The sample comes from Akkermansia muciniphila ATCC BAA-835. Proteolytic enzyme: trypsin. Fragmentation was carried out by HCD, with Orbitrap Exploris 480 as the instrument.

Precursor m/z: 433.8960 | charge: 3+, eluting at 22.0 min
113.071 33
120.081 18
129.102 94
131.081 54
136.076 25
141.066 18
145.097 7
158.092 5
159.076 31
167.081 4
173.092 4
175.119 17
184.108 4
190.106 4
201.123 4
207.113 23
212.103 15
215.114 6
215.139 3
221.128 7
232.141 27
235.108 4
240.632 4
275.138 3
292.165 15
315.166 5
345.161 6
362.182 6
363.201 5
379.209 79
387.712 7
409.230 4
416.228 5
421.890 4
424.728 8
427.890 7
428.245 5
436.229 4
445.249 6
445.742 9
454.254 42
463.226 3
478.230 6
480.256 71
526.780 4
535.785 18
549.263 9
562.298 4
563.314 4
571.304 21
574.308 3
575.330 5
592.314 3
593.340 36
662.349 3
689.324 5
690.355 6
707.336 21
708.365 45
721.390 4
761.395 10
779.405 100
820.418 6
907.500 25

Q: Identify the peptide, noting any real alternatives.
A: GTAYKADLTFGR (prob. 99%)

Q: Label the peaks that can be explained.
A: imm(F) = 120.081, a(2) = 131.081, imm(Y) = 136.076, b(2)-H2O = 141.066, internal-TA-CO = 145.097, y(1)-NH3 = 158.092, b(2) = 159.076, internal-TA = 173.092, y(1) = 175.119, y(3)++ = 190.106, internal-AY-CO = 207.113, b(3)-H2O = 212.103, y(2)-NH3 = 215.114, internal-LT = 215.139, y(2) = 232.141, internal-AY = 235.108, y(4)++ = 240.632, internal-YK = 292.165, internal-KAD = 315.166, y(3)-NH3 = 362.182, internal-AYK = 363.201, y(3) = 379.209, p-H2O+++ = 427.890, y(8)-H2O++ = 445.249, y(8)-NH3++ = 445.742, y(8)++ = 454.254, y(4)-NH3 = 463.226, internal-YKAD = 478.230, y(4) = 480.256, y(9)-H2O++ = 526.780, y(9)++ = 535.785, y(10)-H2O++ = 562.298, y(10)++ = 571.304, y(5)-H2O = 575.330, b(6) = 592.314, y(5) = 593.340, b(7)-H2O = 689.324, y(6)-H2O = 690.355, b(7) = 707.336, y(6) = 708.365, y(7)-H2O = 761.395, y(7) = 779.405, b(8) = 820.418, y(8) = 907.500

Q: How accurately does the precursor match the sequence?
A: The computed m/z is 433.8946; the error is therefore +3.3 ppm.

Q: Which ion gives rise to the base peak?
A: The annotation at m/z 779.405 is y(7), which stands for the last 7 residues (ADLTFGR), charge 1+.